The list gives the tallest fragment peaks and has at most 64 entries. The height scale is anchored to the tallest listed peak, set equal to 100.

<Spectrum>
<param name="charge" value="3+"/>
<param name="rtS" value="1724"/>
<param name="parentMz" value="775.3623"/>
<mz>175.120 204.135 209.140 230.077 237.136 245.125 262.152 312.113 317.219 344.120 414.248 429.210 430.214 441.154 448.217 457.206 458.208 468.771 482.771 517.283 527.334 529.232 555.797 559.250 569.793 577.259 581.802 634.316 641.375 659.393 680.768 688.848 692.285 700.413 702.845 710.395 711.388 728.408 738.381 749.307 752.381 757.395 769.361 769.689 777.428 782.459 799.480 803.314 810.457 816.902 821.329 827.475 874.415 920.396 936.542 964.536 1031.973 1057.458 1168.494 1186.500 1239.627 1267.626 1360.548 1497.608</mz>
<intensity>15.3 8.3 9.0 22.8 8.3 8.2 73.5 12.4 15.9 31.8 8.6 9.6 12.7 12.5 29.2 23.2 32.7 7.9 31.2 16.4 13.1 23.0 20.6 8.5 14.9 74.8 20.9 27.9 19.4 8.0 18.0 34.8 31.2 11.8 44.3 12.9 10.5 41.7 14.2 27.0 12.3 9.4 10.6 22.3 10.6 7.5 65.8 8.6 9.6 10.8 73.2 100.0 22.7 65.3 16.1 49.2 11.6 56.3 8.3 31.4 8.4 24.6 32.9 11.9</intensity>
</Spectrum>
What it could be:
1. RVSALNSVHC[+71.0371]EHVEDEGESR 90%
Protein match: Acetyl-CoA carboxylase 1 (ACACA, Q13085)
Organism: Homo sapiens
Peak annotations: 175.120 is y1, 209.140 is internal VH-CO, 237.136 is internal VH, 245.125 is y2-NH3, 262.152 is y2, 312.113 is internal HC[+71.0371], 414.248 is b4, 441.154 is internal HC[+71.0371]E, 448.217 is y4, 482.771 is b9++, 527.334 is b5, 529.232 is y9++, 559.250 is y5-H2O, 569.793 is b10++, 577.259 is y5, 634.316 is b11++, 641.375 is b6, 692.285 is y6, 700.413 is a7, 702.845 is b12++, 710.395 is b7-H2O, 728.408 is b7, 749.307 is y12++, 752.381 is b13++, 769.361 is precursor-H2O+++, 769.689 is precursor-NH3+++, 799.480 is a8, 803.314 is y7-H2O, 810.457 is b8-NH3, 816.902 is b14++, 821.329 is y7, 827.475 is b8, 874.415 is b15++, 920.396 is y8, 936.542 is a9, 964.536 is b9, 1031.973 is b18++, 1057.458 is y9, 1168.494 is y10-H2O, 1186.500 is y10, 1239.627 is a11, 1267.626 is b11, 1360.548 is y11, 1497.608 is y12

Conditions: Sample origin: Homo sapiens. Experimental condition: strain: HEK293T; material: cells; genotype: SFB tag knock-in at endogenous RIF1 N-terminus; treatment: bait: SFB-RIF1; extract: soluble fraction, tandem affinity purification. Protein cleavage by trypsin. Spectra were acquired by HCD fragmentation; the instrument was Q Exactive HF.